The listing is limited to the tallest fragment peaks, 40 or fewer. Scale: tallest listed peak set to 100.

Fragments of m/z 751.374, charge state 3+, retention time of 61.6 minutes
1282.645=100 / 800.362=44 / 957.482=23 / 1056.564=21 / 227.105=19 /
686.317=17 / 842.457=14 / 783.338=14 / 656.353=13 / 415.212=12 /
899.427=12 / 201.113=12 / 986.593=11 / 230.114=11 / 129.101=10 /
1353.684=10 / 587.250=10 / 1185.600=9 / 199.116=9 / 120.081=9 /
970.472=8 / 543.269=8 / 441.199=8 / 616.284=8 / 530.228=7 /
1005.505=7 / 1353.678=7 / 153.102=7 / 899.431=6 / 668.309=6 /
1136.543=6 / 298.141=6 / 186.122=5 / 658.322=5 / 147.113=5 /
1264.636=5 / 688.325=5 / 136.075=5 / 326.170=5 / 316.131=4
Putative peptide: PMSVDGVNVAPEVDSVLQHMK
Confidence: near certain
Calculated mass: 2251.0977 Da; Share of listed intensity explained: 74%; Observed mass: 2251.100 Da
Matched peaks:
1282.65  y11
800.36  b8
957.48  y8
1056.56  y9
686.32  b7
842.46  y7
783.34  b8-NH3
656.35  y5
415.21  y3
129.10  y1-H2O
1353.68  y12
587.25  b6
1185.60  y10
970.47  b10
543.27  y4
441.20  internal PEVD
530.23  b5
899.43  b9
668.31  b7-H2O
298.14  internal APE
658.32  a7
147.11  y1
1264.64  y11-H2O
326.17  internal PEV
316.13  b3

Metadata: Proteins were cut into peptides with trypsin.